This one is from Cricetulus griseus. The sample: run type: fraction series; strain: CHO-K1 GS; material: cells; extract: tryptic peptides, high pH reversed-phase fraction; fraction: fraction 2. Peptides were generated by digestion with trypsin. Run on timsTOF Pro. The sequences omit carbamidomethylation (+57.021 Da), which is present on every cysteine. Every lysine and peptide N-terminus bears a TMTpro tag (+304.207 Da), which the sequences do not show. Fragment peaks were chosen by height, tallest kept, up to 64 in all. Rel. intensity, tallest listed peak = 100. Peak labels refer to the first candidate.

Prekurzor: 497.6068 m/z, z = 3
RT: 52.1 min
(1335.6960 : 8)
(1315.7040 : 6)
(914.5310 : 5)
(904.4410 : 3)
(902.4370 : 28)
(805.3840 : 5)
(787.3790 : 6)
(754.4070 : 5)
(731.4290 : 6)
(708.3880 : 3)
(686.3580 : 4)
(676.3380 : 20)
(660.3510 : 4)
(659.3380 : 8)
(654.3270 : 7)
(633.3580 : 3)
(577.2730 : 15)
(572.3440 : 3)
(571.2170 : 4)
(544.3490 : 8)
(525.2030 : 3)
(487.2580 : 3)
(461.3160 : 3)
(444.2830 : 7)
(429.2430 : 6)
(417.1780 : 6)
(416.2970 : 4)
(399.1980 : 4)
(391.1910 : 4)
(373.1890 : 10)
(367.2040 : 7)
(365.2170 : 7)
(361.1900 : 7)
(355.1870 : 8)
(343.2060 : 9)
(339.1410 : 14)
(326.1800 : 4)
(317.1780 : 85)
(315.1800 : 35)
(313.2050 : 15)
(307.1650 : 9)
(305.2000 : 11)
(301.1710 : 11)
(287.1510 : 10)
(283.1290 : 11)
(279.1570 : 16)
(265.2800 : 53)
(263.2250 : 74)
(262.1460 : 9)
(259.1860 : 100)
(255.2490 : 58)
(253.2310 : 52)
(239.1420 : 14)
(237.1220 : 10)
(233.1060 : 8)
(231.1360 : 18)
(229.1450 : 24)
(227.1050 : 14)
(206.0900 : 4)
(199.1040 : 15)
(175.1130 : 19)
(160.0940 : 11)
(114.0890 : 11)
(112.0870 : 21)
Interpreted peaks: 902.4370 y(7), 112.0870 R-NH3 immonium, 676.3380 y(5), 577.2730 y(4), 373.1890 y(3)-H2O, 262.1460 y(2), 787.3790 y(6)-H2O, 805.3840 y(6), 914.5310 b(5), 391.1910 y(3), 572.3440 b(2)-NH3, 461.3160 b(1)
Top hit: RQPEVWESR (90%)
Mods: only the fixed ones
Molecular formula: C59[13C]7H104N18[15N]2O19
Monoisotopic mass: 1489.7962 Da
Precursor mass error: +1.6 ppm
Protein match: Protein unc-84-like B (Sun2, G3I2J5)
Protein positions: 269-277
Measured neutral mass: 1489.799 Da
Order not fixed by the main ion series: S8-R9